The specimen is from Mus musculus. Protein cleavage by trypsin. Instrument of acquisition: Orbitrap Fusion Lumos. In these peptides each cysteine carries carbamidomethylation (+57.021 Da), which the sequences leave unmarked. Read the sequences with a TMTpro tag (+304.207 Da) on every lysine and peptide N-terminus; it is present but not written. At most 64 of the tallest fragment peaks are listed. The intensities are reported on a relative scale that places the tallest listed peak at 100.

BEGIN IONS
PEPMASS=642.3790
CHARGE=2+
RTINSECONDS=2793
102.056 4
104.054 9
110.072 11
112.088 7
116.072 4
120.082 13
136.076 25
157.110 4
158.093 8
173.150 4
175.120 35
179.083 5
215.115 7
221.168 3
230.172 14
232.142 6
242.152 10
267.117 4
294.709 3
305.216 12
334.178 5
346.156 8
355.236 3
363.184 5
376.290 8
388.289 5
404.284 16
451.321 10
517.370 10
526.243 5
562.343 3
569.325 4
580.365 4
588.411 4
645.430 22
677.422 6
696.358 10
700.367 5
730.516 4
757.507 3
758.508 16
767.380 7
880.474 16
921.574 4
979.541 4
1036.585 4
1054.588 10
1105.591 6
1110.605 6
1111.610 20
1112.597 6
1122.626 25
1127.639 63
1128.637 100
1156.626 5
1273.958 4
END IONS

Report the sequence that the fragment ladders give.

For the precursor at m/z 642.3790 in charge state 2+, the neutral mass is 1282.743 Da.

Reading the y ions from the C-terminus, with water plus a proton (19.018) as the start:
y1 175.120: +156.102 = R
y2 232.142: +57.022 = G
y3 363.184: +131.042 = M
y4 526.243: +163.059 = Y
y6 696.358: +170.115 = a gap that fits A + V, or G + L/I (order open)
y7 767.380: +71.022 = A
y8 880.474: +113.094 = L/I
Remainder from the last y ion to MH+: 403.28 = V with the terminal +304.21

b-ion series, N-terminus onward, starting at 1.007 (a proton):
b1 404.284: +403.277 = V with the terminal +304.21
b2 517.370: +113.086 = L/I
b3 588.411: +71.041 = A
b4 645.430: +57.019 = G
b5 758.508: +113.078 = L/I
b6 921.574: +163.066 = Y
The last b ion falls 344.17 short of MH+ minus water, which corresponds to a stretch of undetermined residues

Matched peptide: VLAGLYMGR. Calculated mass: 1282.739 Da. These steps cannot tell L from I.

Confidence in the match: 0.99
Fragment matches: 104.054 imm M | 112.088 imm R-NH3 | 136.076 imm Y | 157.110 y1-H2O | 158.093 y1-NH3 | 175.120 y1 | 215.115 y2-NH3 | 232.142 y2 | 242.152 internal LAG | 305.216 intact tag | 334.178 internal GLY | 346.156 y3-NH3 | 355.236 internal LAGL | 363.184 y3 | 376.290 a1 | 404.284 b1 | 517.370 b2 | 526.243 y4 | 588.411 b3 | 645.430 b4 | 696.358 y6 | 730.516 a5 | 758.508 b5 | 767.380 y7 | 880.474 y8 | 921.574 b6